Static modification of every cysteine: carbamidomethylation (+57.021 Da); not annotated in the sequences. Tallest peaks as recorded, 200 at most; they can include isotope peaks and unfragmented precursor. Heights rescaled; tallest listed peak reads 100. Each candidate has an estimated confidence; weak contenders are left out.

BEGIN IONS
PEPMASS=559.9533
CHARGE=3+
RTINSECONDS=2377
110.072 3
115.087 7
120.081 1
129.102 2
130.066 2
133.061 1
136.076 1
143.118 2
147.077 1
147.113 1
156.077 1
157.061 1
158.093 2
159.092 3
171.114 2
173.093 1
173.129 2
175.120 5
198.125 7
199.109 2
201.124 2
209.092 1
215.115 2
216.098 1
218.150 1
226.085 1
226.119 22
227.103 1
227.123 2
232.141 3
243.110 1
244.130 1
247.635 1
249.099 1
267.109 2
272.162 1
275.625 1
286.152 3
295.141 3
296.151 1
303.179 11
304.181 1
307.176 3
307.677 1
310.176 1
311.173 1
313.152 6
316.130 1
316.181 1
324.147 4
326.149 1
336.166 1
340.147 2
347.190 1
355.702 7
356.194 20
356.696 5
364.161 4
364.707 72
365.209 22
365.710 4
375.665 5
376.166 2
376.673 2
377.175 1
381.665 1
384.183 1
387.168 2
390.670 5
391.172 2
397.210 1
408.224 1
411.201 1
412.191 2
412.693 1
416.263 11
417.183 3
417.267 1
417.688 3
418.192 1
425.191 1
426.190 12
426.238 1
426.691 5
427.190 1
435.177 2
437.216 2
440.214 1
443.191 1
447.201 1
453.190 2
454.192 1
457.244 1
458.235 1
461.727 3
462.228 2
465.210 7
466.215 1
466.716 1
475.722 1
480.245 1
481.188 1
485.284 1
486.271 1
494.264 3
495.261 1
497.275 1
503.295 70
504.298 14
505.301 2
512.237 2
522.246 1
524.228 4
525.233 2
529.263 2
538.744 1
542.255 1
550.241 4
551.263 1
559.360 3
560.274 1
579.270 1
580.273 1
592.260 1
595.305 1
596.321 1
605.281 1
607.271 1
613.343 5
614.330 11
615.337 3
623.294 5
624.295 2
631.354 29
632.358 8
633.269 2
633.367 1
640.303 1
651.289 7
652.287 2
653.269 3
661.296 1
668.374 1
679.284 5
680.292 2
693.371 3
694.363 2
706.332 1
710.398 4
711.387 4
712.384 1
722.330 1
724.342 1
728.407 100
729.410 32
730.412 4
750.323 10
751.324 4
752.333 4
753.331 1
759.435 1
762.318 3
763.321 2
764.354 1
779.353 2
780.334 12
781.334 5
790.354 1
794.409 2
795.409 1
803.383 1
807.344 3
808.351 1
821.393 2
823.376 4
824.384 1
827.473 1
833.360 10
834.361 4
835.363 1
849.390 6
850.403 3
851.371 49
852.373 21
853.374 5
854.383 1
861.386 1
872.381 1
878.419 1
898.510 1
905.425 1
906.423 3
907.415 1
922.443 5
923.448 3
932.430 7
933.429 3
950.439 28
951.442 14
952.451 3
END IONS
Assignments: y1+ +R (175.120) | y2+ +G (232.141) | y3+ +A (303.179) | y4+ +L (416.263) | y5+ +S (503.295) | y6+ +Q (631.354) | y6++ (316.181) | y7+ +P (728.407) | y7++ (364.707) | y8+ +V (827.473) | y9+ +A (898.510) | b2+ +TP (199.109) | b4+ +EH (465.210) | b5+ +W (651.289) | b5++ (326.149) | b6+ +E (780.334) | b6++ (390.670) | b7+ +A (851.371) | b7++ (426.190) | b8+ +V (950.439) | b8++ (475.722) | y1-NH3+ (158.093) | y2-NH3+ (215.115) | y3-NH3+ (286.152) | y5-H2O+ (485.284) | y5-NH3+ (486.271) | y6-H2O+ (613.343) | y6-NH3+ (614.330) | y6-H2O++ (307.176) | y7-H2O+ (710.398) | y7-NH3+ (711.387) | y7-H2O++ (355.702) | y7-NH3++ (356.194) | b4-H2O+ (447.201) | b6-H2O+ (762.318) | b6-H2O++ (381.665) | b7-H2O+ (833.360) | b7-H2O++ (417.183) | b8-H2O+ (932.430) | b10-H2O++ (579.270) | a2+ (171.114) | a4+ (437.216) | a5+ (623.294) | a7+ (823.376) | a8+ (922.443) | int. SL-CO (173.129) | int. PQ-CO (198.125) | int. SL (201.124) | int. PE-H2O (209.092) | int. QS (216.098) | int. PQ (226.119) | int. PE (227.103) | int. EH-H2O (249.099) | int. EH (267.109) | int. SLA (272.162) | int. PQS-H2O (295.141) | int. HW-CO (296.151) | int. PQS (313.152) | int. WE (316.130) | int. HW (324.147) | int. PEH (364.161) | int. WEA (387.168) | int. EAVP (397.210) | int. PQSL (426.238) | int. EHW-H2O (435.177) | int. EHW (453.190) | int. PQSLA (497.275) | int. HWEA (524.228) | int. PEHW (550.241) | int. PEHWE (679.284) | int. PEHWEA (750.323) | imm(H) (110.072) | imm(W) (159.092) | int. PQ iso1 (227.123) | y3+ iso1 (304.181) | y6-H2O++ iso1 (307.677) | y7-NH3++ iso1 (356.696) | y7++ iso1 (365.209) | y7++ iso2 (365.710) | b6++ iso1 (391.172) | y4+ iso1 (417.267) | b7-H2O++ iso1 (417.688) | b7-H2O++ iso2 (418.192) | b7++ iso1 (426.691) | b7++ iso2 (427.190) | int. EHW iso1 (454.192) | b4+ iso1 (466.215) | y5+ iso1 (504.298) | y5+ iso2 (505.301) | int. HWEA iso1 (525.233) | y6-NH3+ iso1 (615.337) | a5+ iso1 (624.295) | y6+ iso1 (632.358) | y6+ iso2 (633.367) | b5+ iso1 (652.287) | int. PEHWE iso1 (680.292) | y7-NH3+ iso1 (712.384) | y7+ iso1 (729.410) | y7+ iso2 (730.412) | int. PEHWEA iso1 (751.324) | b6-H2O+ iso1 (763.321) | b6+ iso1 (781.334) | a7+ iso1 (824.384) | b7-H2O+ iso1 (834.361) | b7-H2O+ iso2 (835.363) | b7+ iso1 (852.373) | b7+ iso2 (853.374) | b7+ iso3 (854.383) | a8+ iso1 (923.448) | b8-H2O+ iso1 (933.429) | b8+ iso1 (951.442) | b8+ iso2 (952.451)
Proposed peptide: TPEHWEAVPQSLAGR
Certainty: 99%
Formula: C74H112N22O23
Monoisotopic mass: 1676.8271 Da
Precursor error: +6.5 ppm
Backbone bonds with an ion: 12 of 14
Neutral mass: 1676.838 Da
Order not fixed by the main ion series: T1-P2, E3-H4

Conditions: The sample was obtained from Homo sapiens. Fragment ions were generated by HCD.